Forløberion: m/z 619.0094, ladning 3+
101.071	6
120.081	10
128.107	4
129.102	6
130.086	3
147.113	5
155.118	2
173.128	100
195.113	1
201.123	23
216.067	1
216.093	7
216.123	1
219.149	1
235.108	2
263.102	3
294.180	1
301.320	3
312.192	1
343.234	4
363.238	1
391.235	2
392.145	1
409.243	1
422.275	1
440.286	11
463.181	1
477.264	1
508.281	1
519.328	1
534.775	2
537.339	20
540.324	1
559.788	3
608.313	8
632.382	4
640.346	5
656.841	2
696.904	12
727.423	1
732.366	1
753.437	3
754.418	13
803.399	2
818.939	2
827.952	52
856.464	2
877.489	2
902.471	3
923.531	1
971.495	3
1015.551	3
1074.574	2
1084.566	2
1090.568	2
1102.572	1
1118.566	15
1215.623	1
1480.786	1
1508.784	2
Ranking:
* TVFDEAIRAVLCPPPVK (0.99)
Monoisotopic mass: 1854.0073 Da; Mass error: -0.5 ppm; Explained intensity: 76%; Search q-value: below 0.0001; Precursor neutral mass: 1854.006 Da; Order taken from the database: A6-I7, A9-V10, P15-V16
Annotation:
101.071	6 [?]
120.081	10 [immonium F]
128.107	4 [?]
129.102	6 [y1-H2O]
130.086	3 [y1-NH3]
147.113	5 [y1]
155.118	2 [?]
173.128	100 [a2]
195.113	1 [int. PP]
201.123	23 [b2]
216.067	1 [?]
216.093	7 [?]
216.123	1 [?]
219.149	1 [?]
235.108	2 [int. FD-CO]
263.102	3 [int. FD]
294.180	1 [int. PPV]
301.320	3 [?]
312.192	1 [?]
343.234	4 [y3]
363.238	1 [?]
391.235	2 [int. PPPV]
392.145	1 [int. FDE]
409.243	1 [?]
422.275	1 [y4-H2O]
440.286	11 [y4]
463.181	1 [int. FDEA]
477.264	1 [?]
508.281	1 [?]
519.328	1 [?]
534.775	2 [?]
537.339	20 [y5]
540.324	1 [y10²⁺]
559.788	3 [?]
608.313	8 [?]
632.382	4 [y12²⁺]
640.346	5 [y6]
656.841	2 [?]
696.904	12 [y13²⁺]
727.423	1 [?]
732.366	1 [?]
753.437	3 [y7]
754.418	13 [y14²⁺]
803.399	2 [?]
818.939	2 [y15-H2O²⁺]
827.952	52 [y15²⁺]
856.464	2 [?]
877.489	2 [y16²⁺]
902.471	3 [?]
923.531	1 [y9]
971.495	3 [?]
1015.551	3 [?]
1074.574	2 [?]
1084.566	2 [?]
1090.568	2 [?]
1102.572	1 [?]
1118.566	15 [?]
1215.623	1 [?]
1480.786	1 [?]
1508.784	2 [?]

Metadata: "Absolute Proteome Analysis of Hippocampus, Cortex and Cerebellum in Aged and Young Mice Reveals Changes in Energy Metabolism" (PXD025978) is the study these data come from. The specimen is from Mus musculus. Conditions of this sample: strain: C57BL/10J; extract: SDS lysate, MED FASP LysC and trypsin digest. The digestion used trypsin. Setup: Q Exactive HF, HCD.